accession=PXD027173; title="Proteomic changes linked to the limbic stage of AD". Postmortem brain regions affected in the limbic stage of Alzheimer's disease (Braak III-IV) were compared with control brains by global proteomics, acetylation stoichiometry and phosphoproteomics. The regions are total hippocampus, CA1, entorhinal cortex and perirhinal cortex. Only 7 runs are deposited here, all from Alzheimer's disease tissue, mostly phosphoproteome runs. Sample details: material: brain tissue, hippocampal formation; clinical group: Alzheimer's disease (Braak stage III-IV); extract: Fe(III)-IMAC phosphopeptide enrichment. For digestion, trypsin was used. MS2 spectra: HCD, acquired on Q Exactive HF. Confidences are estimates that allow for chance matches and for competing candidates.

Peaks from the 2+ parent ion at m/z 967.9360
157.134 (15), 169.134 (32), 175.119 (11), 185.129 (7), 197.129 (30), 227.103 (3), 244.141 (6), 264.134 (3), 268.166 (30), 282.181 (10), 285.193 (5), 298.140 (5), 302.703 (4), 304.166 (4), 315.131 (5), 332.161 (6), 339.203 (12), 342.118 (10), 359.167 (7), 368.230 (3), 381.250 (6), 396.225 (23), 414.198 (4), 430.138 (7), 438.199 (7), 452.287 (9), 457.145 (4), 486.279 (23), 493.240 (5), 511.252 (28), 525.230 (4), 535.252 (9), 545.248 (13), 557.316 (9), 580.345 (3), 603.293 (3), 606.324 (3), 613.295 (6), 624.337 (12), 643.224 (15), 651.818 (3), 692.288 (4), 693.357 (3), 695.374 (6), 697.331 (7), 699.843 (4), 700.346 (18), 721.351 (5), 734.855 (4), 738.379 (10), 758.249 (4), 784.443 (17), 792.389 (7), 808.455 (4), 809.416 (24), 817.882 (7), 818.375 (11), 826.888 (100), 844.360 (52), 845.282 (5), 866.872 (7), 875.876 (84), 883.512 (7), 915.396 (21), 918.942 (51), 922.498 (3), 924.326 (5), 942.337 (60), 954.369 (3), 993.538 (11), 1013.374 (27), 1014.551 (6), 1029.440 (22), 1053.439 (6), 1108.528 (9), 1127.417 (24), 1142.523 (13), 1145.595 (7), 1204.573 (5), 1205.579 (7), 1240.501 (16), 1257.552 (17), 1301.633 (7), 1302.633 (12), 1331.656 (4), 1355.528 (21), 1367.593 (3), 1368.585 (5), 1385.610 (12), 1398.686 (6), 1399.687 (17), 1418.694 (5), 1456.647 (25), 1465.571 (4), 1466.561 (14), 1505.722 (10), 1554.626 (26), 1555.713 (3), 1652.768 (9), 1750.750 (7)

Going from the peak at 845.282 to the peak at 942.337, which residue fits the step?
The spacing of 97.055 matches proline (P), whose residue mass is 97.053.

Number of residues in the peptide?
The peptide has 17 residues.

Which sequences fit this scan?
AIPVAQDLNAPSDWDS[Phospho]R (prob. 0.99)

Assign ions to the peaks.
a2+ 157.13, internal PV-CO 169.13, y1+ 175.12, b2+ 185.13, internal PV 197.13, y2-H3PO4+ 244.14, internal PVA 268.17, b3+ 282.18, internal AQD 315.13, y2+ 342.12, y3-H3PO4+ 359.17, b4+ 381.25, internal PVAQ 396.23, internal VAQD 414.20, b5+ 452.29, y3+ 457.15, internal PVAQD 511.25, y4-H3PO4+ 545.25, b6+ 580.35, internal PVAQDL 624.34, y4+ 643.22, b7+ 695.37, y5+ 758.25, b8+ 808.46, y15-H3PO4++ 826.89, y7-H3PO4+ 844.36, y6+ 845.28, y15-H2O++ 866.87, y15++ 875.88, y8-H3PO4+ 915.40, parent-H3PO4++ 918.94, b9+ 922.50, y7-H2O+ 924.33, y7+ 942.34, b10+ 993.54, y8+ 1013.37, y9-H3PO4+ 1029.44, y9+ 1127.42, y10-H3PO4+ 1142.52, y10+ 1240.50, y11-H3PO4+ 1257.55, y11+ 1355.53, y12-H3PO4+ 1385.61, y13-H3PO4+ 1456.65, y12-H2O+ 1465.57, y12-NH3+ 1466.56, y13+ 1554.63, y14-H3PO4+ 1555.71, y15-H3PO4+ 1652.77, y15+ 1750.75

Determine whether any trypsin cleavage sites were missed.
None were missed.

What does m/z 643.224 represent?
The m/z 643.224 peak is y4+, meaning the last 4 residues (WDSR), charge 1+.

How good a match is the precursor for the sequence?
m/z (calc) = 967.9358; error = +0.2 ppm.

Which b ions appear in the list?
b2, b3, b4, b5, b6, b7, b8, b9 and b10.